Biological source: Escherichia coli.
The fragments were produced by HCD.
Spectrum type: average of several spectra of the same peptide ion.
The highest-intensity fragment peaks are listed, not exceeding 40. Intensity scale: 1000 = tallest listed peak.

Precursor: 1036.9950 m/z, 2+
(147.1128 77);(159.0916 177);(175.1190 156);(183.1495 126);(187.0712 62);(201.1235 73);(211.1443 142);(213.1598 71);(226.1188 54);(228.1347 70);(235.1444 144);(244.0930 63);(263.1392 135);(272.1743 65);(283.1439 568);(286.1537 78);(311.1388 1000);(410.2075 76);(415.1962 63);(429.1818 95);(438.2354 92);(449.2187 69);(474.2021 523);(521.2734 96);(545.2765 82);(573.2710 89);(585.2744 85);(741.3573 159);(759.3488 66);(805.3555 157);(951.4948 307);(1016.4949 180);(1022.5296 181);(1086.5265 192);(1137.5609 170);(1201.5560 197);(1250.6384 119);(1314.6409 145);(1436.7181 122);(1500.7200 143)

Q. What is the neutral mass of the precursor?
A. 2071.975 Da, found by subtracting 1.00728 from the m/z and multiplying the difference by 2.

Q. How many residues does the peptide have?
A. A total of 17 residues.

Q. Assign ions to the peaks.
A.
147.1128: y1+
438.2354: y4+
585.2744: y5+
805.3555: y7+
1086.5265: y10+
1201.5560: y11+
1314.6409: y12+
1500.7200: y13+
311.1388: b2+
474.2021: b3+
573.2710: b4+
759.3488: b5+
521.2734: y5-CH4SO+
741.3573: y7-CH4SO+
951.4948: y9-CH4SO+
1022.5296: y10-CH4SO+
1137.5609: y11-CH4SO+
1250.6384: y12-CH4SO+
1436.7181: y13-CH4SO+
283.1439: a2+
545.2765: a4+
183.1495: PI-CO internal
187.0712: DA internal
211.1443: PI internal
235.1444: YV-CO internal
263.1392: YV internal
286.1537: VW internal
410.2075: FYV internal
415.1962: WLD internal
449.2187: YVW internal
159.0916: Imm-W

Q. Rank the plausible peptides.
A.
  YFYVWLDAPIGYM[+15.9949]GSFK 0.99

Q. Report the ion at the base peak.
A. The signal at m/z 311.1388 is annotated b2+: the first 2 residues (YF), charge 1+.

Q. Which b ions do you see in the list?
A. b2, b3, b4 and b5.

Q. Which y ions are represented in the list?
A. y1, y4, y5, y7, y10, y11, y12 and y13.

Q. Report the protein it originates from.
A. Methionine--tRNA ligase (metG, P00959), residues 250 to 266.